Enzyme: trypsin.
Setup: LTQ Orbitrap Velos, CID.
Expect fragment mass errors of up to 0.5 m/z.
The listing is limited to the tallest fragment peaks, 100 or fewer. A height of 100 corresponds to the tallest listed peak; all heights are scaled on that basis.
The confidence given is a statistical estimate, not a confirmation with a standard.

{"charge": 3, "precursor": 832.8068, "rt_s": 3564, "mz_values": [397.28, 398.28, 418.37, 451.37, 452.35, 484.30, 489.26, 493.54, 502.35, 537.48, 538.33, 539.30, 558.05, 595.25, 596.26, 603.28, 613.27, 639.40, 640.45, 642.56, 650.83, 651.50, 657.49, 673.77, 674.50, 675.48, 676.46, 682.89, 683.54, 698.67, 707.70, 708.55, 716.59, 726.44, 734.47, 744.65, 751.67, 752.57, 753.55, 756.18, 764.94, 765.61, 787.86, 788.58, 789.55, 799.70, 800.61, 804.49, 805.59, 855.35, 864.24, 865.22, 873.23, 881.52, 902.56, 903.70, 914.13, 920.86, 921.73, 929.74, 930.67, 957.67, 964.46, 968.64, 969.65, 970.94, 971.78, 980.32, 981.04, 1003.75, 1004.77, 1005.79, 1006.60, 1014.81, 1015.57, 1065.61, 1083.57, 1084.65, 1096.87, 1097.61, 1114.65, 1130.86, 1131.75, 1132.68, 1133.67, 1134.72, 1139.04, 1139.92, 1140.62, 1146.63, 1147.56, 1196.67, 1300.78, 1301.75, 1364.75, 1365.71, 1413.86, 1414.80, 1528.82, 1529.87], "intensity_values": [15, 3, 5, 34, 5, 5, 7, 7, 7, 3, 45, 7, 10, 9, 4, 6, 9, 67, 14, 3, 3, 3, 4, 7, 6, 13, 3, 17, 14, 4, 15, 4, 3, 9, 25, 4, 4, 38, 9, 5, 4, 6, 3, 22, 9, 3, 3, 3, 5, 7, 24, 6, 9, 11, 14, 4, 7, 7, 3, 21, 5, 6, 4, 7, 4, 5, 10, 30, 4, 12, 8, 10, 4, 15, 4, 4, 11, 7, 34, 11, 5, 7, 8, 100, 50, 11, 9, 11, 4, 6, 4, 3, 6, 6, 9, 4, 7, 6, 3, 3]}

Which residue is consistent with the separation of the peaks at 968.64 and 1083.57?
Peak-to-peak difference 114.93; matches aspartate (D), residue mass 115.03.

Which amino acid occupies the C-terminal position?
Lysine, i.e. K.

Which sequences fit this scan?
[+304.2054]-LASVLNTEPALDSELTSK[+304.2054], 99%

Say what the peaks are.
b1 418.37
y1 451.37
y1 iso1 452.35
y2 538.33
y2 iso1 539.30
y3 639.40
y3 iso1 640.45
b4-H2O 657.49
b4 675.48
b4 iso1 676.46
y10++ 682.89
b11++ 707.70
y4-H2O 734.47
y4 752.57
y4 iso1 753.55
b12++ 764.94
b5 788.58
b5 iso1 789.55
b14-H2O++ 864.24
b14++ 873.23
y5 881.52
b6 902.56
b6 iso1 903.70
b15++ 929.74
y6 968.64
y6 iso1 969.65
b16++ 980.32
b7 1003.75
b17-H2O++ 1014.81
y7-H2O 1065.61
y7 1083.57
y7 iso1 1084.65
b8-H2O 1114.65
b8 1132.68
b8 iso1 1133.67
y8 1196.67
b10 1300.78
b10 iso1 1301.75
y10 1364.75
y10 iso1 1365.71
b11 1413.86
b11 iso1 1414.80
b12 1528.82
b12 iso1 1529.87

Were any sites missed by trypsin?
Missed cleavages: none.

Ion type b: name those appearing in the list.
b1, b4, b5, b6, b7, b8, b10, b11, b12, b14, b15 and b16.

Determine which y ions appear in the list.
y1, y2, y3, y4, y5, y6, y7, y8 and y10.